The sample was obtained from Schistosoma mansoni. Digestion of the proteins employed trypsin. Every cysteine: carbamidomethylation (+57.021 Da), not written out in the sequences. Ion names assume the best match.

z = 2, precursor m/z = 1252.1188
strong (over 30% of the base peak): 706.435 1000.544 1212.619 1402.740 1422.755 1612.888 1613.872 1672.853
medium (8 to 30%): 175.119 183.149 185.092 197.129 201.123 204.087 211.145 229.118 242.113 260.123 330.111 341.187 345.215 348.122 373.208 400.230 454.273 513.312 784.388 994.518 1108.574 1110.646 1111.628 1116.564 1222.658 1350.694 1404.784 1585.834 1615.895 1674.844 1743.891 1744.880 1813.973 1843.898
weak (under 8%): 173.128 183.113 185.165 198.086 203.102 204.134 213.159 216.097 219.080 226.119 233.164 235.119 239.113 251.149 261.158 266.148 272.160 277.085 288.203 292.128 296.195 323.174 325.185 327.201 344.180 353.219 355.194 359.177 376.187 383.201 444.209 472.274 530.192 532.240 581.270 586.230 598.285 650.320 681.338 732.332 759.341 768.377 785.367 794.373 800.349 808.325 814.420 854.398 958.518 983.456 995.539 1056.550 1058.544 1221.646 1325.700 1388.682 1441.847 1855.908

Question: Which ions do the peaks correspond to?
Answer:
- 175.119: y1
- 201.123: a2
- 226.119: internal GPA
- 229.118: b2
- 272.160: a3
- 330.111: internal EAM(ox)-H2O
- 344.180: internal TLE
- 348.122: internal EAM(ox)
- 383.201: y4-NH3
- 400.230: y4
- 513.312: y5
- 1000.544: y10
- 1212.619: y12
- 1325.700: y13
- 1388.682: b13
- 1422.755: y14
- 1585.834: y15
- 1672.853: y16
- 1743.891: y17
- 1843.898: b18-H2O

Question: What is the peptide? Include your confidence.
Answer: VEAM(ox)EALASYPLPDGSTLEIGPAR
ID confidence: high
Other candidates: none close

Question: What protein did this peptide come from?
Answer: Actin, putative (G4LW08), residues 231 to 254.